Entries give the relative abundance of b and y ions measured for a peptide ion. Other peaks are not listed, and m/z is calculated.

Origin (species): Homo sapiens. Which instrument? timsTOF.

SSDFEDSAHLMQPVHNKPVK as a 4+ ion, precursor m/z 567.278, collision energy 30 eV
290.0983: 393 b3
343.2340: 547 y3
523.8089: 564 y9^2
585.3719: 188 y5
645.8712: 615 y11^2
722.4308: 1000 y6
793.4352: 718 y14^2
821.4992: 188 y7
850.9487: 453 y15^2
915.4700: 453 y16^2
918.5519: 530 y8
1290.7351: 316 y11
1427.7939: 77 y12

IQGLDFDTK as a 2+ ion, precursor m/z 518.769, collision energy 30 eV
242.1499: 634 b2
248.1605: 1000 y2
363.1874: 481 y3
412.2554: 450 b4
510.2558: 710 y4
625.2828: 863 y5
674.3508: 573 b6
738.3668: 328 y6
789.3777: 573 b7
795.3883: 557 y7
890.4254: 443 b8
923.4469: 427 y8

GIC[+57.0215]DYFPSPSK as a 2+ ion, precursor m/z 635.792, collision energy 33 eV
331.1435: 426 b3
331.1976: 634 y3
418.2296: 203 y4
446.1704: 54 b4
515.2824: 1000 y5
609.2337: 272 b5
662.3508: 272 y6
756.3021: 411 b6
825.4141: 579 y7
940.4411: 411 y8
1100.4717: 322 y9

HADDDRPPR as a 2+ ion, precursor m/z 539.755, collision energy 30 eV
209.1033: 1000 b2
369.2245: 677 y3
439.1572: 428 b4
525.3256: 180 y4
554.1841: 308 b5
640.3525: 542 y5
710.2852: 444 b6
755.3795: 353 y6
870.4064: 428 y7
904.3907: 481 b8